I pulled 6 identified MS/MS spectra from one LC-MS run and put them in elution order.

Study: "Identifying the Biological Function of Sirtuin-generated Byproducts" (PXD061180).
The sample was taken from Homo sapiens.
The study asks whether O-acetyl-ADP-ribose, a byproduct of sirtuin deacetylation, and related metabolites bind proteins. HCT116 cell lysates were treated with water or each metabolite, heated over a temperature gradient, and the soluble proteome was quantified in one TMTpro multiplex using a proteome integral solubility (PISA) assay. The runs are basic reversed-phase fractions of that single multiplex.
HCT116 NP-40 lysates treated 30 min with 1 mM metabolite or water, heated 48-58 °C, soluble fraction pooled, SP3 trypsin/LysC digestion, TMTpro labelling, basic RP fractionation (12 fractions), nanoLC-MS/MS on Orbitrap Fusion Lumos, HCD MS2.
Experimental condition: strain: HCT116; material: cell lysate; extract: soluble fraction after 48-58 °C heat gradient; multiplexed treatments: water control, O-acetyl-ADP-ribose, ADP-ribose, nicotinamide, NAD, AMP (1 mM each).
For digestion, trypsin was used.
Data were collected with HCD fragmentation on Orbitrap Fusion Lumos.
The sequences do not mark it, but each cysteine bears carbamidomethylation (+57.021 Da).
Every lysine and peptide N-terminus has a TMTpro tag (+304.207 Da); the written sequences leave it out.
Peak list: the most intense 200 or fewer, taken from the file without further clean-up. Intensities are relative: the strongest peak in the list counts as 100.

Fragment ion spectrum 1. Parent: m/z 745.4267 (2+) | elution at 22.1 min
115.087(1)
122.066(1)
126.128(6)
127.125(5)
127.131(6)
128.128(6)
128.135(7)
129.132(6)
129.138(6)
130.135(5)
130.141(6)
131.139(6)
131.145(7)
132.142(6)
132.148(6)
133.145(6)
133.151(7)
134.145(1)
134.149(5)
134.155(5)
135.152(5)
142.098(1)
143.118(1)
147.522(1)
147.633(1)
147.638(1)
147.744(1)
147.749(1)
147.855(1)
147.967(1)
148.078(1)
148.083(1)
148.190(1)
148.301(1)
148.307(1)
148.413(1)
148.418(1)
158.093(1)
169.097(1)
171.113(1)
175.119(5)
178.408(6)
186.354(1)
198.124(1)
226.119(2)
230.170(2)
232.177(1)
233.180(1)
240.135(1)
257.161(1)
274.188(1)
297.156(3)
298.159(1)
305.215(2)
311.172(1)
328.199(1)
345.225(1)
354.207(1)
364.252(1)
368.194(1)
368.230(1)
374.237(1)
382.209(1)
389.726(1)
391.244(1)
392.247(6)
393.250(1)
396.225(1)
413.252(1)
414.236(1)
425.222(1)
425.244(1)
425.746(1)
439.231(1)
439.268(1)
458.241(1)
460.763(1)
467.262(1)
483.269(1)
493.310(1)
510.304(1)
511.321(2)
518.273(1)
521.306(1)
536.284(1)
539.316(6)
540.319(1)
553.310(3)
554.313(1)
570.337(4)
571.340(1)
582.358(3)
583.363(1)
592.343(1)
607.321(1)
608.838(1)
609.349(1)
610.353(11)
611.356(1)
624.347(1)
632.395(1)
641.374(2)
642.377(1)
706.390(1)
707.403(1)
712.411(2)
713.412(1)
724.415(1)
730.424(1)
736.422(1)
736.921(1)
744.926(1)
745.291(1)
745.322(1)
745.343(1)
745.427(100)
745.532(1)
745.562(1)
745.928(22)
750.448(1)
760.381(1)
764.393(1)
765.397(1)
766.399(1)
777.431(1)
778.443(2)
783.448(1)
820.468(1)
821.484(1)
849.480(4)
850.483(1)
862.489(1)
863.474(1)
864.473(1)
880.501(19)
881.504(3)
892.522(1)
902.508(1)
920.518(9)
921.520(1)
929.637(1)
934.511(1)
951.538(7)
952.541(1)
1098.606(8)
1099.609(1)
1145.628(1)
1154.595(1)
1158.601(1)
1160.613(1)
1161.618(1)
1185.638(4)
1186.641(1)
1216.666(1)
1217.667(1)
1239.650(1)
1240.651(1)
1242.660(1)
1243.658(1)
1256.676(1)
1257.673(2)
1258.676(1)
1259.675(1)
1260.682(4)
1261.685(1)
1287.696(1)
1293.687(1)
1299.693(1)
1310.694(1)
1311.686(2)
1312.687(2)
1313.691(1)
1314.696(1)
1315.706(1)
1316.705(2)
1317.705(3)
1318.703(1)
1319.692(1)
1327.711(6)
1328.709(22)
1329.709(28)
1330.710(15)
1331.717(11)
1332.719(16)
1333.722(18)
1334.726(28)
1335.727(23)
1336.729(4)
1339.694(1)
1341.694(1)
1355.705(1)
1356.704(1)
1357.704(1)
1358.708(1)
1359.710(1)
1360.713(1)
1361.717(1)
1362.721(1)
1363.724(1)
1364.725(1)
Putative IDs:
1. SFAPAAAPQAVR, 99%
Molecular formula: C61[13C]7H109N17[15N]2O18 | Cleavages seen: 10 of 11 | Peptide ends: one end was not made by the enzyme | Residues whose order the peaks leave open: P8-Q9
Peak labels: 745.427 -> precursor++; 745.928 -> precursor++ isotope; 880.501 -> y9; 610.353 -> b3; 920.518 -> b7; 1098.606 -> y11; 133.151 -> tag reporter; 951.538 -> y10; 131.145 -> tag reporter; 128.135 -> tag reporter; 132.142 -> tag reporter; 128.128 -> tag reporter; 131.139 -> tag reporter; 133.145 -> tag reporter; 127.131 -> tag reporter; 126.128 -> tag reporter; 129.138 -> tag reporter; 539.316 -> b2; 130.141 -> tag reporter; 392.247 -> b1; 129.132 -> tag reporter; 132.148 -> tag reporter; 130.135 -> tag reporter; 127.125 -> tag reporter; 134.149 -> tag reporter; 134.155 -> tag reporter; 135.152 -> tag reporter; 175.119 -> y1; 849.480 -> b6; 570.337 -> y5; 553.310 -> y5-NH3; 881.504 -> y9 isotope; 297.156 -> internal-APQ; 582.358 -> a3; 778.443 -> b5; 641.374 -> y6; 511.321 -> a2; 305.215 -> whole tag; 712.411 -> y7; 736.422 -> precursor-H2O++; 1099.609 -> y11 isotope; 396.225 -> internal-PQAV; 863.474 -> y9-NH3; 921.520 -> b7 isotope; 952.541 -> y10 isotope; 364.252 -> a1; 521.306 -> b2-H2O; 536.284 -> internal-PAAAPQ; 611.356 -> b3 isotope; 783.448 -> y8; 345.225 -> y3; 328.199 -> y3-NH3; 311.172 -> internal-APAA; 624.347 -> y6-NH3; 1216.666 -> b10; 821.484 -> a6; 892.522 -> a7; 736.921 -> precursor-H2O++ isotope; 240.135 -> internal-APA; 1145.628 -> b9; 257.161 -> y2-NH3; 158.093 -> y1-NH3; 274.188 -> y2; 368.194 -> internal-AAPQ; 750.448 -> a5; 540.319 -> b2 isotope; 850.483 -> b6 isotope; 571.340 -> y5 isotope; 554.313 -> y5-NH3 isotope; 934.511 -> y10-NH3; 707.403 -> b4; 592.343 -> b3-H2O; 864.473 -> y9-NH3 isotope; 1217.667 -> b10 isotope; 393.250 -> b1 isotope; 298.159 -> internal-APQ isotope; 902.508 -> b7-H2O; 583.363 -> a3 isotope; 713.412 -> y7 isotope; 134.145 -> tag reporter; 642.377 -> y6 isotope

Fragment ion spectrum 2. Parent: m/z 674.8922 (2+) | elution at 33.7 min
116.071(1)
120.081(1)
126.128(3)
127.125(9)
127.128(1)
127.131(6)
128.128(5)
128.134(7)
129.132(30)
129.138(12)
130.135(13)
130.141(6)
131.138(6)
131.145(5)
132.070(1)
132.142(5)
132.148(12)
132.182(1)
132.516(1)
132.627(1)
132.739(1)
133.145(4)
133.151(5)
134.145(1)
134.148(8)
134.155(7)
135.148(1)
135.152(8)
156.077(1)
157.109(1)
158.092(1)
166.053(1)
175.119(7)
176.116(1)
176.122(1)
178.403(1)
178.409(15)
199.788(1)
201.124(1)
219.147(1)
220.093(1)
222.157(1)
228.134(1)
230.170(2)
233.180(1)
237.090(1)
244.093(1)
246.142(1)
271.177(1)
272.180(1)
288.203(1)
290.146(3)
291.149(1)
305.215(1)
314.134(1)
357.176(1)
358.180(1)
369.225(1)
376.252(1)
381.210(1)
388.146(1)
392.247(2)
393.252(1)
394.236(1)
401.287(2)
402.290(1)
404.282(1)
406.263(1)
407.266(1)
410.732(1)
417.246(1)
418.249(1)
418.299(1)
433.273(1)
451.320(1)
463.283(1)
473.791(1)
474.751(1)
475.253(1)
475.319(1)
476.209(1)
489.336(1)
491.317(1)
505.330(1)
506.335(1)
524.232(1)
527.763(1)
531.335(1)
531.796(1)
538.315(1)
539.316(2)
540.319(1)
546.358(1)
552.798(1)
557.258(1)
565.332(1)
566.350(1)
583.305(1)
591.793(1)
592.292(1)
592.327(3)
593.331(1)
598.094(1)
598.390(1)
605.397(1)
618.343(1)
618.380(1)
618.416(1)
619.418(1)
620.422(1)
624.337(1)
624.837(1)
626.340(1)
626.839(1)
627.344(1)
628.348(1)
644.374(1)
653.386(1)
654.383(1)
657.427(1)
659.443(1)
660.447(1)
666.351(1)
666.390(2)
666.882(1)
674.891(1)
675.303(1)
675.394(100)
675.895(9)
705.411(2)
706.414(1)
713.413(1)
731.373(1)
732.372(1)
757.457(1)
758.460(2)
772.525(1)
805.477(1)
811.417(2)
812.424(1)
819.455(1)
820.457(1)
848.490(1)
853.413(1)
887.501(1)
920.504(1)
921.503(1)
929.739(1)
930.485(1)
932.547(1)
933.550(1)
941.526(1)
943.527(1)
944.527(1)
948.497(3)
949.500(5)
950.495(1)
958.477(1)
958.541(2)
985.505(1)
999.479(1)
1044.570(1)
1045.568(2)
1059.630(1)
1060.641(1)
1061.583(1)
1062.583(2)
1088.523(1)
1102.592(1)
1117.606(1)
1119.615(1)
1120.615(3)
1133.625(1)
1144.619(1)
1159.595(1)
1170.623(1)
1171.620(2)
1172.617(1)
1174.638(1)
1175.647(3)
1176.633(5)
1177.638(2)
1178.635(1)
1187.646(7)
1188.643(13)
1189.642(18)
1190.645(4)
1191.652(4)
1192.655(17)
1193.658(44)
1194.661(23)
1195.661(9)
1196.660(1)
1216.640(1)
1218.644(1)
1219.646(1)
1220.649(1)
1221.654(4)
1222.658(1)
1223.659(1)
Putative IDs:
1. SAEINEIIR, 90%
Molecular formula: C52[13C]7H102N14[15N]2O19 | Cleavages seen: 8 of 8 | Peptide ends: one end was not made by the enzyme | Residues whose order the peaks leave open: none
Peak labels: 129.132 -> tag reporter; 130.135 -> tag reporter; 129.138 -> tag reporter; 132.148 -> tag reporter; 127.125 -> tag reporter; 134.148 -> tag reporter; 135.152 -> tag reporter; 134.155 -> tag reporter; 175.119 -> y1; 128.134 -> tag reporter; 131.138 -> tag reporter; 127.131 -> tag reporter; 130.141 -> tag reporter; 133.151 -> tag reporter; 128.128 -> tag reporter; 131.145 -> tag reporter; 132.142 -> tag reporter; 133.145 -> tag reporter; 126.128 -> tag reporter; 948.497 -> b6; 592.327 -> b3; 401.287 -> y3; 392.247 -> b1; 705.411 -> b4; 593.331 -> b3 isotope; 757.457 -> y6; 271.177 -> y2-NH3; 305.215 -> whole tag; 706.414 -> b4 isotope; 819.455 -> b5; 176.122 -> y1 isotope; 402.290 -> y3 isotope; 158.092 -> y1-NH3; 288.203 -> y2; 463.283 -> b2; 1061.583 -> b7; 393.252 -> b1 isotope; 674.891 -> precursor++; 930.485 -> b6-H2O; 134.145 -> tag reporter; 135.148 -> tag reporter; 127.128 -> tag reporter; 920.504 -> a6; 644.374 -> y5; 272.180 -> y2-NH3 isotope; 157.109 -> y1-H2O

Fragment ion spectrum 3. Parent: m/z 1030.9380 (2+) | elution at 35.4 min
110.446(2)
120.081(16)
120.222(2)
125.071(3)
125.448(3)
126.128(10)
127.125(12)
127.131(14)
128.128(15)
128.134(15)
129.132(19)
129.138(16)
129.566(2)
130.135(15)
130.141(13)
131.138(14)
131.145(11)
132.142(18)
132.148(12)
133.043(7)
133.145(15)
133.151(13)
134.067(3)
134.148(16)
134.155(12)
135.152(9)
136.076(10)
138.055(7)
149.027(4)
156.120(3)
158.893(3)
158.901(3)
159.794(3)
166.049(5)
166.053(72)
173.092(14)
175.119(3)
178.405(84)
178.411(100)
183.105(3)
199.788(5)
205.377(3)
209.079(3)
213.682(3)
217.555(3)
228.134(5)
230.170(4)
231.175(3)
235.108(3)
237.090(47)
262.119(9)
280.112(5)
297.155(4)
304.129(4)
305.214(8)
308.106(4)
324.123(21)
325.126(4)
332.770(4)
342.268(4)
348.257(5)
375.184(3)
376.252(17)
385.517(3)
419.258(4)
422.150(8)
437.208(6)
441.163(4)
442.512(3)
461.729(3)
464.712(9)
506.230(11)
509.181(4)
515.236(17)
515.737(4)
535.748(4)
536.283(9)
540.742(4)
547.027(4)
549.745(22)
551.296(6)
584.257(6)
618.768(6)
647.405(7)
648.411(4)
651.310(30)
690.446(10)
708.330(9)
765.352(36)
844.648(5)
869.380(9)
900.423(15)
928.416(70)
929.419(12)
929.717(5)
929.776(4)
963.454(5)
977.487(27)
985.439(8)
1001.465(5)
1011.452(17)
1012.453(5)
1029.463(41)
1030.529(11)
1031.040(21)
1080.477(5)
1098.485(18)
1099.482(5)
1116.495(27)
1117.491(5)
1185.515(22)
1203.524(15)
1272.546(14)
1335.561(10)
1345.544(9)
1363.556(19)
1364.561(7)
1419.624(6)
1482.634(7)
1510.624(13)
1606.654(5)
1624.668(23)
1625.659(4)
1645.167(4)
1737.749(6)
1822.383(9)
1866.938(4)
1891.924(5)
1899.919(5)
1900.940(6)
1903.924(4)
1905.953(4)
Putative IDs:
1. ACDGGYTSSCFNLSAM[Oxidation], 99%
Molecular formula: C78[13C]7H130N20[15N]2O31S3 | Cleavages seen: 14 of 15 | Peptide ends: one end was not made by the enzyme | Residues whose order the peaks leave open: T7-S8
Peak labels: 166.053 -> y1; 928.416 -> b6; 237.090 -> y2; 765.352 -> b5; 651.310 -> b3; 1116.495 -> b8; 1624.668 -> b12; 1185.515 -> b9-H2O; 324.123 -> y3; 1363.556 -> b10; 129.132 -> tag reporter; 1098.485 -> b8-H2O; 132.142 -> tag reporter; 376.252 -> b1; 1011.452 -> b7-H2O; 134.148 -> tag reporter; 120.081 -> F immonium; 129.138 -> tag reporter; 128.128 -> tag reporter; 133.145 -> tag reporter; 1203.524 -> b9; 128.134 -> tag reporter; 130.135 -> tag reporter; 900.423 -> a6; 131.138 -> tag reporter; 127.131 -> tag reporter; 173.092 -> y2-CH4SO; 133.151 -> tag reporter; 1510.624 -> b11; 130.141 -> tag reporter; 134.155 -> tag reporter; 132.148 -> tag reporter; 929.419 -> b6 isotope; 127.125 -> tag reporter; 131.145 -> tag reporter; 1335.561 -> a10; 136.076 -> Y immonium; 126.128 -> tag reporter; 708.330 -> b4; 135.152 -> tag reporter; 1345.544 -> b10-H2O; 262.119 -> internal-FN; 536.283 -> b2; 422.150 -> internal-CFN; 305.214 -> whole tag; 133.043 -> C(cam) immonium; 1364.561 -> b10 isotope; 1482.634 -> a11; 1737.749 -> b13; 437.208 -> y4; 1012.453 -> b7-H2O isotope; 1099.482 -> b8-H2O isotope; 280.112 -> internal-CF-CO; 1117.491 -> b8 isotope; 228.134 -> internal-NL; 1606.654 -> b12-H2O; 348.257 -> a1; 509.181 -> internal-SCFN; 1625.659 -> b12 isotope; 325.126 -> y3 isotope; 308.106 -> internal-CF

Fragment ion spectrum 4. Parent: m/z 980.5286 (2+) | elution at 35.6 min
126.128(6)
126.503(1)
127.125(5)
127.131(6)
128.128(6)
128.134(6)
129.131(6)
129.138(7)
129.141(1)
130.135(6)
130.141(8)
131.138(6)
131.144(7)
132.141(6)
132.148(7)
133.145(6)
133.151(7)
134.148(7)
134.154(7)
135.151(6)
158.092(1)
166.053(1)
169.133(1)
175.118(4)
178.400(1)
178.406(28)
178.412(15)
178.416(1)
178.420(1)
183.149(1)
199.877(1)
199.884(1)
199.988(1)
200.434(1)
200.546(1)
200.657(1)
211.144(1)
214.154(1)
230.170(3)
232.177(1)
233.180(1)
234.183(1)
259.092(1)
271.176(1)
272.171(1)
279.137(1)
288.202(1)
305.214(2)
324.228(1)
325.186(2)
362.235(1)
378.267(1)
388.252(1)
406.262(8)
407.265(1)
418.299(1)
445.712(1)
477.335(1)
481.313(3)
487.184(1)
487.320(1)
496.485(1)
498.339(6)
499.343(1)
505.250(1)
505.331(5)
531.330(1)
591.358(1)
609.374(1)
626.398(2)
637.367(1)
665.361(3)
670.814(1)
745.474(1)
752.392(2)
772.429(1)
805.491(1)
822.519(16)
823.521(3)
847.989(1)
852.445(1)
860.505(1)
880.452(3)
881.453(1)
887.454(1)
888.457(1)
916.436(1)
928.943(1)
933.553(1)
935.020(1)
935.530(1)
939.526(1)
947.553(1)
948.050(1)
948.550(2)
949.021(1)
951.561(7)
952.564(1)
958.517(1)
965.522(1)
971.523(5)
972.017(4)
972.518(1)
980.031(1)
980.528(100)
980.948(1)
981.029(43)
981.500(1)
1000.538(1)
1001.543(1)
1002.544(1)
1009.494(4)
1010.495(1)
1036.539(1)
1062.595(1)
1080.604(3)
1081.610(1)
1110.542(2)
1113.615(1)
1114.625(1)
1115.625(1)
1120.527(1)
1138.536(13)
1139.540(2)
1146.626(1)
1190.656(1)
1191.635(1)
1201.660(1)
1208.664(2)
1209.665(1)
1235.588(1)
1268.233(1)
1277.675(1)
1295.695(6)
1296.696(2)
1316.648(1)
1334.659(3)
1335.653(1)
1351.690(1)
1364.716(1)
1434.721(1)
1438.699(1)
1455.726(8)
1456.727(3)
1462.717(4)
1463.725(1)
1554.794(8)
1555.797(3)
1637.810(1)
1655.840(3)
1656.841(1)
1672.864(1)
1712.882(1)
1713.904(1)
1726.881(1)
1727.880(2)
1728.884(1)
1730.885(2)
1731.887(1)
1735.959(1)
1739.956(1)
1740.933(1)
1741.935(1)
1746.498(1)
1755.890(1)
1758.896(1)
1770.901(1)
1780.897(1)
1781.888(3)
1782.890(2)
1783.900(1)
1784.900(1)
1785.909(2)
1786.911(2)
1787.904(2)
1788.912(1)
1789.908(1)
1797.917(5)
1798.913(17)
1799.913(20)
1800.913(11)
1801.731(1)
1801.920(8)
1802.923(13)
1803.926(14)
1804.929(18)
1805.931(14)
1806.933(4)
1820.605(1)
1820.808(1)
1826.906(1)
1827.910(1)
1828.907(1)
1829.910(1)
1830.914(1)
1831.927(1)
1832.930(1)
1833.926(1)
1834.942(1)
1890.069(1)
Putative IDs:
1. TVCSQEEPVQPLLR, 99%
Molecular formula: C78[13C]7H143N21[15N]2O27S | Cleavages seen: 12 of 13 | Peptide ends: one end was not made by the enzyme | Residues whose order the peaks leave open: P11-L12
Peak labels: 980.528 -> precursor++; 981.029 -> precursor++ isotope; 822.519 -> y7; 1138.536 -> b7; 1554.794 -> y13; 406.262 -> b1; 130.141 -> tag reporter; 1455.726 -> y12; 134.154 -> tag reporter; 131.144 -> tag reporter; 132.148 -> tag reporter; 133.151 -> tag reporter; 951.561 -> y8; 129.138 -> tag reporter; 134.148 -> tag reporter; 132.141 -> tag reporter; 131.138 -> tag reporter; 129.131 -> tag reporter; 135.151 -> tag reporter; 498.339 -> y4; 127.131 -> tag reporter; 1295.695 -> y11; 128.128 -> tag reporter; 128.134 -> tag reporter; 130.135 -> tag reporter; 133.145 -> tag reporter; 126.128 -> tag reporter; 127.125 -> tag reporter; 505.331 -> b2; 971.523 -> precursor-H2O++; 175.118 -> y1; 1462.717 -> b10; 1009.494 -> b6; 972.017 -> precursor-H2O++ isotope; 665.361 -> b3; 1080.604 -> y9; 481.313 -> y4-NH3; 1655.840 -> b12-NH3; 823.521 -> y7 isotope; 1334.659 -> b9; 1456.727 -> y12 isotope; 1555.797 -> y13 isotope; 880.452 -> b5; 626.398 -> y5; 1296.696 -> y11 isotope; 305.214 -> whole tag; 1208.664 -> y10; 752.392 -> b4; 325.186 -> internal-PVQ; 1110.542 -> a7; 1139.540 -> b7 isotope; 972.518 -> precursor-H2O++ 2nd isotope; 1656.841 -> b12-NH3 isotope; 952.564 -> y8 isotope; 1463.725 -> b10 isotope; 487.320 -> b2-H2O; 1438.699 -> y12-NH3; 637.367 -> a3; 1010.495 -> b6 isotope; 933.553 -> y8-H2O; 378.267 -> a1; 805.491 -> y7-NH3; 288.202 -> y2; 1191.635 -> y10-NH3; 477.335 -> a2; 981.500 -> a6; 183.149 -> internal-PL-CO; 609.374 -> y5-NH3; 158.092 -> y1-NH3; 271.176 -> y2-NH3; 1209.665 -> y10 isotope; 1434.721 -> a10; 1062.595 -> y9-H2O; 211.144 -> internal-PL; 1316.648 -> b9-H2O; 1235.588 -> b8; 1120.527 -> b7-H2O; 1335.653 -> b9 isotope; 1190.656 -> y10-H2O; 881.453 -> b5 isotope; 1672.864 -> b12; 1081.610 -> y9 isotope; 499.343 -> y4 isotope; 407.265 -> b1 isotope; 324.228 -> internal-PLL; 259.092 -> internal-EE; 1277.675 -> y11-H2O; 129.141 -> tag reporter

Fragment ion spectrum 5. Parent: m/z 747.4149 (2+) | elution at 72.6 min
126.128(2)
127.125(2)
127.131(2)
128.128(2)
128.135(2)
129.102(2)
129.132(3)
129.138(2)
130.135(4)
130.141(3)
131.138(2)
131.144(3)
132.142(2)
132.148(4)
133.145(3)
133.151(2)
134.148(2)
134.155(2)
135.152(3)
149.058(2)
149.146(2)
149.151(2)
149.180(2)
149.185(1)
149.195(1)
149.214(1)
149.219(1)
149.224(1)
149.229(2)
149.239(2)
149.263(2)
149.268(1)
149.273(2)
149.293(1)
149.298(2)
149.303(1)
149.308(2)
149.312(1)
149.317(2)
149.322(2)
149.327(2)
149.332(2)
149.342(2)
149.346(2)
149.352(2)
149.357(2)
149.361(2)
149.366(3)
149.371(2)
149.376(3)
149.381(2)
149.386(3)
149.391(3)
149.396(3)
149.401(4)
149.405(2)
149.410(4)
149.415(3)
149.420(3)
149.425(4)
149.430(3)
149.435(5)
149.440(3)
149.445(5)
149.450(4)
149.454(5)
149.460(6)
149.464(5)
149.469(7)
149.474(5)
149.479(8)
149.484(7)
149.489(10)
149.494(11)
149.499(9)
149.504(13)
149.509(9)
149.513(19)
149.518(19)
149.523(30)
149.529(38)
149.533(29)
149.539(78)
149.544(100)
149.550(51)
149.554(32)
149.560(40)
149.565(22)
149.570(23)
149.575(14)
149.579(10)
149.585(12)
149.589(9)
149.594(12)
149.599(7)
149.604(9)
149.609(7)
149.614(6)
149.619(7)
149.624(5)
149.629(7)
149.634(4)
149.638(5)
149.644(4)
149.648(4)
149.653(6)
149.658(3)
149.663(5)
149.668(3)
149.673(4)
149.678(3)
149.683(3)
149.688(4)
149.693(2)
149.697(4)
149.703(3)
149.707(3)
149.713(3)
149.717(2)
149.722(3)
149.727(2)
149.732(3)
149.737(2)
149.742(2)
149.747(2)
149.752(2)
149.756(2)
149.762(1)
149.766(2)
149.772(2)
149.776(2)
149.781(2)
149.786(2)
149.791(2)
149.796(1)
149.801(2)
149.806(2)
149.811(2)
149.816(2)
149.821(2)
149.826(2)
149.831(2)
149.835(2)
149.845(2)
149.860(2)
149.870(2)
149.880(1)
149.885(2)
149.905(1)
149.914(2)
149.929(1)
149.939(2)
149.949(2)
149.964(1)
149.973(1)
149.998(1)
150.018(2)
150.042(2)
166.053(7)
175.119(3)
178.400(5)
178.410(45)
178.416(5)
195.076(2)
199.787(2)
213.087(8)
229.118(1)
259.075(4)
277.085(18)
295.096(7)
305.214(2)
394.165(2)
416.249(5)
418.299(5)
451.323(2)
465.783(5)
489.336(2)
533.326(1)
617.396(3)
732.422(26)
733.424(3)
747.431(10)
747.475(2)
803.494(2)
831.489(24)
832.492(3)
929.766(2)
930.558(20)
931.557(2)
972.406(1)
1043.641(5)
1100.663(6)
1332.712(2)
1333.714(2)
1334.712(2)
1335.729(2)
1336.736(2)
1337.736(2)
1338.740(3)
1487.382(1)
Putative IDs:
1. LAGADVVLGVEM[Oxidation], 90%
Molecular formula: C59[13C]7H113N13[15N]2O21S | Cleavages seen: 10 of 11 | Peptide ends: one end was not made by the enzyme | Residues whose order the peaks leave open: G3-A4
Peak labels: 732.422 -> b5; 831.489 -> b6; 930.558 -> b7; 277.085 -> y2-H2O; 295.096 -> y2; 166.053 -> y1; 1100.663 -> b9; 1043.641 -> b8; 418.299 -> b1; 132.148 -> tag reporter; 130.135 -> tag reporter; 832.492 -> b6 isotope; 130.141 -> tag reporter; 131.144 -> tag reporter; 733.424 -> b5 isotope; 133.145 -> tag reporter; 135.152 -> tag reporter; 617.396 -> b4; 129.132 -> tag reporter; 128.135 -> tag reporter; 134.148 -> tag reporter; 128.128 -> tag reporter; 127.131 -> tag reporter; 931.557 -> b7 isotope; 129.138 -> tag reporter; 131.138 -> tag reporter; 127.125 -> tag reporter; 489.336 -> b2; 126.128 -> tag reporter; 803.494 -> a6; 305.214 -> whole tag; 132.142 -> tag reporter; 394.165 -> y3; 134.155 -> tag reporter; 133.151 -> tag reporter

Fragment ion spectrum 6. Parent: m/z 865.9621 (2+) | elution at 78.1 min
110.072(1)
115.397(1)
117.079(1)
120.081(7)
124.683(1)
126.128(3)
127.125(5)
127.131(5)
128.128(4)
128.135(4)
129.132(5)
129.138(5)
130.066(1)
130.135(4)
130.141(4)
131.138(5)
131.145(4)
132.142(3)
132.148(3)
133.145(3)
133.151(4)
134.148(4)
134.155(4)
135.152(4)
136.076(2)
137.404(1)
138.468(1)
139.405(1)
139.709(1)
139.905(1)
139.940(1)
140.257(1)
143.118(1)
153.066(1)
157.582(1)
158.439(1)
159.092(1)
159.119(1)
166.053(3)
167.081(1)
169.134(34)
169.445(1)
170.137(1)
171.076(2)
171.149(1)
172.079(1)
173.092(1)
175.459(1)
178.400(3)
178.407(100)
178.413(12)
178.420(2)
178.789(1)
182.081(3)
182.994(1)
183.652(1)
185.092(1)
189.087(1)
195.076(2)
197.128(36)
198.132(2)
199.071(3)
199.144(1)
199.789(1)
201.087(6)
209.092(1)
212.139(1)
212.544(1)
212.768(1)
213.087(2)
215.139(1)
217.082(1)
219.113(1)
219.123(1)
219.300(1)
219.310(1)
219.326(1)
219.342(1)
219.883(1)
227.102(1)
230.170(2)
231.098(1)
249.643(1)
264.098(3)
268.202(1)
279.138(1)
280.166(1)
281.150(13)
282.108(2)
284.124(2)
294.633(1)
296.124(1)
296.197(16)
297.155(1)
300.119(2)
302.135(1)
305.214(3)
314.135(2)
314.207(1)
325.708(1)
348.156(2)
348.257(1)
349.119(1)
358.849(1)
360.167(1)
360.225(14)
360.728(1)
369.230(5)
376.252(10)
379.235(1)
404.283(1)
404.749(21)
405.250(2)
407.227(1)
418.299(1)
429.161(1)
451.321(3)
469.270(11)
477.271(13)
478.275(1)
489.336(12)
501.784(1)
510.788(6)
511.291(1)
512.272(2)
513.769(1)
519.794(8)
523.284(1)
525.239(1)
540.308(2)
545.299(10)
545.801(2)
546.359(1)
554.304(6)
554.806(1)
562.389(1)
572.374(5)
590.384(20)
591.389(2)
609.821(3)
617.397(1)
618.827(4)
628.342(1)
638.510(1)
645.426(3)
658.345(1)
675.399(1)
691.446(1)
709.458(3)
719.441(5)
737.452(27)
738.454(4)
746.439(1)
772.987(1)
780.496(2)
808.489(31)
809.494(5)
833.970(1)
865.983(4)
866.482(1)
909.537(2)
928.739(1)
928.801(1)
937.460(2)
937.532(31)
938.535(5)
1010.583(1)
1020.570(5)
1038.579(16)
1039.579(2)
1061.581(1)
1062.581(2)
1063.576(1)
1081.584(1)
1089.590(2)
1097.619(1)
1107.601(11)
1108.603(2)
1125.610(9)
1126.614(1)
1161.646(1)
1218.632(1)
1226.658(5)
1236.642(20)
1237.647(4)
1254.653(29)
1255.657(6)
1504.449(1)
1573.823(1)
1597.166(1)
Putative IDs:
1. ALTFAETSEPVVY, 99%
Molecular formula: C74[13C]7H124N14[15N]2O25 | Cleavages seen: 11 of 12 | Peptide ends: one end was not made by the enzyme | Residues whose order the peaks leave open: P10-V11
Peak labels: 197.128 -> internal-PV; 169.134 -> internal-PV-CO; 808.489 -> b5; 937.532 -> b6; 1254.653 -> b9; 737.452 -> b4; 1236.642 -> b9-H2O; 590.384 -> b3; 296.197 -> internal-PVV; 1038.579 -> b7; 477.271 -> y4; 281.150 -> y2; 489.336 -> b2; 1107.601 -> b8-H2O; 376.252 -> b1; 1125.610 -> b8; 120.081 -> F immonium; 201.087 -> internal-AE; 1255.657 -> b9 isotope; 129.138 -> tag reporter; 127.131 -> tag reporter; 572.374 -> b3-H2O; 1226.658 -> a9; 938.535 -> b6 isotope; 129.132 -> tag reporter; 809.494 -> b5 isotope; 127.125 -> tag reporter; 1020.570 -> b7-H2O; 131.138 -> tag reporter; 719.441 -> b4-H2O; 130.141 -> tag reporter; 128.128 -> tag reporter; 1237.647 -> b9-H2O isotope; 128.135 -> tag reporter; 131.145 -> tag reporter; 130.135 -> tag reporter; 135.152 -> tag reporter; 133.151 -> tag reporter; 134.155 -> tag reporter; 738.454 -> b4 isotope; 134.148 -> tag reporter; 126.128 -> tag reporter; 133.145 -> tag reporter; 182.081 -> y1; 132.142 -> tag reporter; 199.071 -> internal-SE-H2O; 709.458 -> a4; 132.148 -> tag reporter; 305.214 -> whole tag; 284.124 -> internal-AET-H2O; 909.537 -> a6; 780.496 -> a5; 1039.579 -> b7 isotope; 314.135 -> internal-SEP; 136.076 -> Y immonium; 213.087 -> internal-ET-H2O; 171.076 -> internal-TS-H2O; 348.156 -> internal-FAE; 1108.603 -> b8-H2O isotope; 591.389 -> b3 isotope; 198.132 -> internal-PV isotope; 1126.614 -> b8 isotope; 1010.583 -> a7; 348.257 -> a1; 478.275 -> y4 isotope; 1097.619 -> a8; 217.082 -> internal-SE; 170.137 -> internal-PV-CO isotope; 209.092 -> internal-EP-H2O; 562.389 -> a3; 302.135 -> internal-AET; 219.113 -> internal-FA; 189.087 -> internal-TS; 199.144 -> internal-VV; 215.139 -> internal-LT; 227.102 -> internal-EP; 171.149 -> internal-VV-CO; 296.124 -> internal-SEP-H2O; 231.098 -> internal-ET; 173.092 -> internal-AE-CO